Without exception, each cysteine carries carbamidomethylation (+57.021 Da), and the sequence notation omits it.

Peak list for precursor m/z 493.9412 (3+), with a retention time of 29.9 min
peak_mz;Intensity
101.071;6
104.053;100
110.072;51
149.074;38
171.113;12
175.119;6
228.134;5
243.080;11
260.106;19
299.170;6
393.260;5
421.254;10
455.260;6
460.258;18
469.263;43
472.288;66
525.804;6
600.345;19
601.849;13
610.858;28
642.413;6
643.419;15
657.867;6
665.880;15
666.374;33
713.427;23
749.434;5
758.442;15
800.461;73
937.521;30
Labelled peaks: 104.05 [immonium M] | 800.46 [y7] | 472.29 [y4] | 110.07 [immonium H] | 469.26 [y8^2] | 666.37 [y12-NH3^2] | 937.52 [y8] | 610.86 [y11^2] | 713.43 [y6] | 260.11 [b2] | 600.35 [y5] | 460.26 [y8-H2O^2] | 665.88 [y12-H2O^2] | 601.85 [y11-H2O^2] | 171.11 [internal GI] | 243.08 [b2-NH3] | 421.25 [internal GIIH] | 299.17 [internal QGI] | 525.80 [y9^2] | 455.26 [y4-NH3] | 175.12 [y1] | 101.07 [immonium Q] | 228.13 [y4-NH3^2]
Best match: MQGIIHSLQPSLR (confidence 99%)
Formula: C64H110N20O18S | Calculated mass: 1478.8028 Da | Cleavages seen: 8 of 12 | Neutral mass: 1478.802 Da

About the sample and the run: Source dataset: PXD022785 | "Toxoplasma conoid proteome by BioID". The sample was prepared from Toxoplasma gondii RH. Sample details: strain: RH Δku80 TATi; material: tachyzoites; treatment: biotin; dose: 150 µM; time: 24 h; medium: ED1 medium in human foreskin fibroblasts; extract: streptavidin pulldown. Proteins were cut into peptides with trypsin. Instrument = Q Exactive.